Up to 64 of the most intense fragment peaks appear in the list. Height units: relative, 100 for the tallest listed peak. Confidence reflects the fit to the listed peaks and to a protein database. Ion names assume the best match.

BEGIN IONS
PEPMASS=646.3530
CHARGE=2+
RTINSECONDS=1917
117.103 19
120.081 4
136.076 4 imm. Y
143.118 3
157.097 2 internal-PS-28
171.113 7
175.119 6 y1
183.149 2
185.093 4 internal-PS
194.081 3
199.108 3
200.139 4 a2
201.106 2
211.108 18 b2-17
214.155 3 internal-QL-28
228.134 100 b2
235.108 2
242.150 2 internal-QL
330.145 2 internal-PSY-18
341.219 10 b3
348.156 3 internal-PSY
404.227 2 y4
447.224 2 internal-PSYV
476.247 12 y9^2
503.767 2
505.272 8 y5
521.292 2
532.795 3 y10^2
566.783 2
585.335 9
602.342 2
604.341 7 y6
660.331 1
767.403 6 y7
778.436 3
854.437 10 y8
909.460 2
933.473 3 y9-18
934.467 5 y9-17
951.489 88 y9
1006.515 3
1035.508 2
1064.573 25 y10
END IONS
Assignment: VQLPSYVTASAR (99%)
Modified residues: none; Elemental formula: C57H94N16O18; Calculated monoisotopic mass: 1290.6932 Da; Error: -1.4 ppm; Intensity explained: 82%; Bonds covered: 8 of 11; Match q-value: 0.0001; Taxon: Myxococcus xanthus; Precursor neutral mass: 1290.691 Da; Order not fixed by the main ion series: V1-Q2, A9-A11

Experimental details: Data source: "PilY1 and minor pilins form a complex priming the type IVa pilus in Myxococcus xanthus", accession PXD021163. Organism of origin: Myxococcus xanthus DK 1622. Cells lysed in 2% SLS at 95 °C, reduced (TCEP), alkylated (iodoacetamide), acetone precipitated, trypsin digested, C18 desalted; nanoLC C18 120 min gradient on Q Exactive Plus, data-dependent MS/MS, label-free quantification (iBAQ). Recorded for this sample: strain: DK1622 derivative. Cleavage enzyme: trypsin.